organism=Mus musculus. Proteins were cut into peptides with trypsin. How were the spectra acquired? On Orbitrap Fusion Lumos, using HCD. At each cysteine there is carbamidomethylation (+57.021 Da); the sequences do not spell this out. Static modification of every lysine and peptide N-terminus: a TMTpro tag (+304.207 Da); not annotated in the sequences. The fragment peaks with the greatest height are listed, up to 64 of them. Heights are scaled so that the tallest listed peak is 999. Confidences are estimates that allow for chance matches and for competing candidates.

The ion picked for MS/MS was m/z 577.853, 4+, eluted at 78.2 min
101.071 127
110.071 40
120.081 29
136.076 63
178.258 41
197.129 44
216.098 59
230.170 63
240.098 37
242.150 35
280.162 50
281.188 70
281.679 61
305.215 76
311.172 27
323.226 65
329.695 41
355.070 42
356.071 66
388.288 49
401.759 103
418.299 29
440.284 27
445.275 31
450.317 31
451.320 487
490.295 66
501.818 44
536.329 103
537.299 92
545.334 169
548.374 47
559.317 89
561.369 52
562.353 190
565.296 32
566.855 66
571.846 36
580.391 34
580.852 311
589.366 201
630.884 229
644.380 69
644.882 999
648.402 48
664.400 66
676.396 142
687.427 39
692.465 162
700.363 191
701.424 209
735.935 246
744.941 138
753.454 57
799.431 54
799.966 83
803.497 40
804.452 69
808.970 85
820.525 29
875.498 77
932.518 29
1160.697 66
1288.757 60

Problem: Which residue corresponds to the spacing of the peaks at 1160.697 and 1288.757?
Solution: A gap of 128.060 fits glutamine (Q), residue mass 128.059.

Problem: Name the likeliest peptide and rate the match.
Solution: IRIDSLSAQLSQLQK, firm

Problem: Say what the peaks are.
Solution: 101.071 imm(Q), 216.098 int(SQ), 242.150 int(QL), 281.679 y2-NH3(2+), 305.215 intact tag, 401.759 b4(2+), 418.299 b1, 445.275 b5(2+), 451.320 y1, 501.818 b6(2+), 536.329 b7-H2O(2+), 545.334 b7(2+), 561.369 y2-H2O, 562.353 y2-NH3, 571.846 b8-H2O(2+), 580.852 b8(2+), 644.882 b9(2+), 692.465 y3, 701.424 b10(2+), 735.935 b11-H2O(2+), 744.941 b11(2+), 799.966 b12-H2O(2+), 803.497 y4-NH3, 808.970 b12(2+), 820.525 y4, 1160.697 b8, 1288.757 b9

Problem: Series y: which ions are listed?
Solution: y1, y3 and y4.

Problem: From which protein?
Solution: Prelamin-A/C (Lmna, P48678), residues 297 to 311.

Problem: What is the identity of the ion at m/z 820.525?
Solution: What appears at m/z 820.525 is y4, namely the last 4 residues (QLQK), charge 1+.

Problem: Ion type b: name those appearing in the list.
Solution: b1, b4, b5, b6, b7, b8, b9, b10, b11 and b12.